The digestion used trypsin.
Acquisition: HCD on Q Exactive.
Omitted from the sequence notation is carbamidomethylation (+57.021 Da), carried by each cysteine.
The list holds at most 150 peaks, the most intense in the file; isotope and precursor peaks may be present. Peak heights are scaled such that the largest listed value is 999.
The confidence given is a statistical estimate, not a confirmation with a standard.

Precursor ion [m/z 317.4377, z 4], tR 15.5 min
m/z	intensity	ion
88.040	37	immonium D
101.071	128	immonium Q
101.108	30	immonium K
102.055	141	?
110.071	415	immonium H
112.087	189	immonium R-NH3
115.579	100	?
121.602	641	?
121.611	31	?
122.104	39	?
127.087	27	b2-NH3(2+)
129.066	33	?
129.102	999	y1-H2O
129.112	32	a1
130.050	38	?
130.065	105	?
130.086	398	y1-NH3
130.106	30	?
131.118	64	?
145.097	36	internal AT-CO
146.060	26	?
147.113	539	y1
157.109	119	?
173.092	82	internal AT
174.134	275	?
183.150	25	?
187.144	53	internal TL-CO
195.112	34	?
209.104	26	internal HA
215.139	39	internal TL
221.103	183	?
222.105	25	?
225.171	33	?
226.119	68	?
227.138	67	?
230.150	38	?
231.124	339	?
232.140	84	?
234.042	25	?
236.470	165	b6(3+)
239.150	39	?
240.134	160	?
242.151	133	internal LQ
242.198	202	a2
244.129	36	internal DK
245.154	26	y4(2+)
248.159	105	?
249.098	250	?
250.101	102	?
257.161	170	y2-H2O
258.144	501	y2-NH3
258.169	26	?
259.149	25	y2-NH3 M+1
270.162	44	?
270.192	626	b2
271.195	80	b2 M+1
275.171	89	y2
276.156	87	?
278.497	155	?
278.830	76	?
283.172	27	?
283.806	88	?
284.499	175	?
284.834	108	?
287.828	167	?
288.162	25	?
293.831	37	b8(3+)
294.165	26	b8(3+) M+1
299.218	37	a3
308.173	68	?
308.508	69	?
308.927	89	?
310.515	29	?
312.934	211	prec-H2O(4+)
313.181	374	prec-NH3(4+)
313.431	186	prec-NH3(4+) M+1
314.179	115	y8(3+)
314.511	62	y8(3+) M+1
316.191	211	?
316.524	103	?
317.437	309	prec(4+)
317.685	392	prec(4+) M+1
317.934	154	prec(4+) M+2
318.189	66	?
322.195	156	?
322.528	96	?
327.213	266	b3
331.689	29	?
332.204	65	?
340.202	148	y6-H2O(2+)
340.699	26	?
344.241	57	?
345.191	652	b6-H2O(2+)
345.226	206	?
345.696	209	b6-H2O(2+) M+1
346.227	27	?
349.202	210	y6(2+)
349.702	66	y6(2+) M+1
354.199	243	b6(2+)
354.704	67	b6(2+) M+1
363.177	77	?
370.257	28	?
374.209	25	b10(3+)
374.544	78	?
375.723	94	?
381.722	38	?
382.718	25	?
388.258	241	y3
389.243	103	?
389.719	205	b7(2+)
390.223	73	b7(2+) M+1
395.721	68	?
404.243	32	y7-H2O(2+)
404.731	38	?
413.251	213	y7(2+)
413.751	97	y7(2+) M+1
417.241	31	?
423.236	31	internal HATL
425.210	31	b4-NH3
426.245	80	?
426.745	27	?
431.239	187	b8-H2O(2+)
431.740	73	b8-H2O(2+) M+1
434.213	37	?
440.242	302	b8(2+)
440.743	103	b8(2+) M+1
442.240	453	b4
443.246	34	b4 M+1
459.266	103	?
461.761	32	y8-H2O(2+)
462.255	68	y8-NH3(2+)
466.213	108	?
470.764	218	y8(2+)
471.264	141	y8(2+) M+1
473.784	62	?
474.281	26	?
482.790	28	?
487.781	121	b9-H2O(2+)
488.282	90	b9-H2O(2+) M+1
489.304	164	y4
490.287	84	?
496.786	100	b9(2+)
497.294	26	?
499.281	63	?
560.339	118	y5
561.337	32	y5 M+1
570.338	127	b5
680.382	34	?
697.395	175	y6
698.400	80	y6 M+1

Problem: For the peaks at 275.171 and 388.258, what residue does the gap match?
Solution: The difference is 113.087, which corresponds to leucine or isoleucine (L/I), residue mass 113.084.

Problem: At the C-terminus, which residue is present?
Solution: Lysine, written K.

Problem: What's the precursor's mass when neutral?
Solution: 1265.722 Da; that is (m/z − 1.00728) times 4.

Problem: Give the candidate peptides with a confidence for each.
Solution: RLGDKHATLQK
Confidence: secure, 99%

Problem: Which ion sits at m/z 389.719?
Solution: Peak at m/z 389.719, assigned b7(2+): the first 7 residues (RLGDKHA), charge 2+.

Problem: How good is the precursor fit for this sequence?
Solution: The theoretical value, m/z 317.4374, yields a relative error of +1.0 ppm.

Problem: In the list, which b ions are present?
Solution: b2, b3, b4, b5, b6, b7, b8, b9 and b10.